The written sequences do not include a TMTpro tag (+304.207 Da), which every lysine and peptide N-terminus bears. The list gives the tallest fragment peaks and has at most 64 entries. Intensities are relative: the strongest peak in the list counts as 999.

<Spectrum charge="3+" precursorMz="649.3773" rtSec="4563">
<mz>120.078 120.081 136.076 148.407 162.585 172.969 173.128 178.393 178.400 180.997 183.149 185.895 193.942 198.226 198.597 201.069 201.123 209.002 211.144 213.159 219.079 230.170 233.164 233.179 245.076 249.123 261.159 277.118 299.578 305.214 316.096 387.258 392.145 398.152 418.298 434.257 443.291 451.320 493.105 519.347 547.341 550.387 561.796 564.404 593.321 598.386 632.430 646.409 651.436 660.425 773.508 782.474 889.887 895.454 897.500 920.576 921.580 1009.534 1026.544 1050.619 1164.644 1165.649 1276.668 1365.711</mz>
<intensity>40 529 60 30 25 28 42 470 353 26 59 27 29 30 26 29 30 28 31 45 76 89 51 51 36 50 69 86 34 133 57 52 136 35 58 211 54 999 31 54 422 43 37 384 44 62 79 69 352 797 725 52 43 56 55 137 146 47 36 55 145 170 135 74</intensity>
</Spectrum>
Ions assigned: y1+ +K = 451.320, y2+ +I = 564.404, y3+ +S = 651.436, y4+ +M = 782.474, y5+ +D = 897.500, y6+ +E = 1026.544, b1+ +E = 434.257, b2+ +I = 547.341, b3+ +I = 660.425, b4+ +L = 773.508, b5+ +F = 920.576, b7+ +ED = 1164.644, a2+ = 519.347, a3+ = 632.430, internal-SI-CO = 173.128, internal-MS-H2O = 201.069, internal-SI = 201.123, internal-MS = 219.079, internal-LF-CO = 233.164, internal-ED = 245.076, internal-FE-CO = 249.123, internal-LF = 261.159, internal-FE = 277.118, internal-FED = 392.145, immonium F = 120.081, cleaved tag = 305.214, b5+ isotope = 921.580, b7+ isotope = 1165.649
Sequences that fit:
1. EIILFEDMSIK 99%
PTMs: only the fixed ones
Elemental formula: C77[13C]14H150N14[15N]4O25S
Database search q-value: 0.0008
Source protein: RNA end formation protein 2 (REF2, P42073)
Species: Saccharomyces cerevisiae
Observed mass: 1945.110 Da
Residues the ladder does not order: none

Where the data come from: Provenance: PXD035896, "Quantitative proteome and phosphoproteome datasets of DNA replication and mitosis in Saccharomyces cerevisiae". Sampled organism(s): Saccharomyces cerevisiae. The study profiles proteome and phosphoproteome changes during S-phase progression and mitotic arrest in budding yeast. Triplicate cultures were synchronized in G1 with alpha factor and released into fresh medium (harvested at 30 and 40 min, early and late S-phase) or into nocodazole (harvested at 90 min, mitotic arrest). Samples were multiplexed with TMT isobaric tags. The digest was prepared with trypsin. Dissociation method: HCD.